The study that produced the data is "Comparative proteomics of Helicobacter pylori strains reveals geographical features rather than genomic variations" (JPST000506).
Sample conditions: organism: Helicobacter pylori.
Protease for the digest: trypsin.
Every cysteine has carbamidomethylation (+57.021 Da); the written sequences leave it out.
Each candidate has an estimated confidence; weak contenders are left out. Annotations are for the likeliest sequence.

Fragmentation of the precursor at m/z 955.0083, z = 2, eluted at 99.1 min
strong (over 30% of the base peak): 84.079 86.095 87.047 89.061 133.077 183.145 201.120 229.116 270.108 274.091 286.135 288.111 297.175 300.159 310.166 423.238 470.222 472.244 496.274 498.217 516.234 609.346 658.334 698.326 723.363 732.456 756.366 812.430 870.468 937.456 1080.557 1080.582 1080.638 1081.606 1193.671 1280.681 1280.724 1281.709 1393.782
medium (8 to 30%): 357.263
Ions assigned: 86.095: imm(L/I) | 201.120: a2 | 229.116: b2 | 286.135: b3 | 498.217: b5-H2O | 516.234: b5 | 609.346: y4 | 658.334: internal PLFNW | 698.326: b7-H2O | 812.430: y13++ | 870.468: y6 | 1080.582: y8 | 1193.671: y9 | 1280.724: y10 | 1393.782: y11
Peptide call: DLGTELSLPLFNWLYK
Certainty: 99%
Modifications: none
Elemental formula: C92H137N19O25
Error: -0.7 ppm
Share of listed intensity explained: 42%
Cleavages seen: 8 of 15
Measured neutral mass: 1908.002 Da
Order not fixed by the main ion series: D1-L2, T4-E5, P9-L10, F11-N12, W13-K16